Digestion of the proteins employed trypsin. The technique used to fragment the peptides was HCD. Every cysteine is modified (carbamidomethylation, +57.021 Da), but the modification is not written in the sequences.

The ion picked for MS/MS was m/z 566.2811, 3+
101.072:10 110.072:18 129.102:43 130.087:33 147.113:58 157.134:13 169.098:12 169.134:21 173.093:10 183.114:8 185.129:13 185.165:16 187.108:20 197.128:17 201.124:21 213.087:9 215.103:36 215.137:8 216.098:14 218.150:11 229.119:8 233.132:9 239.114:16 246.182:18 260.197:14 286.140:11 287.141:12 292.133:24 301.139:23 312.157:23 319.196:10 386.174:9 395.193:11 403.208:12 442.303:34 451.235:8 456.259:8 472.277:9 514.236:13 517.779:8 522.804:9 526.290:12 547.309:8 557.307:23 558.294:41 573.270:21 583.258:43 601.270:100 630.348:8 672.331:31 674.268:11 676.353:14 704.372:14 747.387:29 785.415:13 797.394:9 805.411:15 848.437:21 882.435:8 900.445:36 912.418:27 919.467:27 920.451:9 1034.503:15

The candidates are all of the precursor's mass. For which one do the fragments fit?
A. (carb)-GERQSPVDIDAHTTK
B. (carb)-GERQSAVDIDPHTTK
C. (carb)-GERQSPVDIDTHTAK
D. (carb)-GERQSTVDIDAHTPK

(carb)-GERQSPVDIDTHTAK, listed as C. A count of matched b and y ions gives 11 for A, 5 for B, 14 for C and 5 for D.

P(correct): 99%
Assignments:
101.072	imm(Q)
110.072	imm(H)
129.102	y1-H2O
130.087	y1-NH3
147.113	y1
169.134	internal-PV-CO
173.093	internal-TA
187.108	internal-VD-CO
197.128	internal-PV
201.124	y2-NH3
215.103	internal-VD
216.098	internal-QS
218.150	y2
229.119	internal-DI
239.114	internal-TH
292.133	b5-H2O(2+)
301.139	b5(2+)
312.157	internal-PVD
319.196	y3
386.174	b3
456.259	y4
514.236	b4
557.307	y5
583.258	b5-H2O
601.270	b5
672.331	y6
785.415	y7
797.394	b7
882.435	y8-H2O
900.445	y8
912.418	b8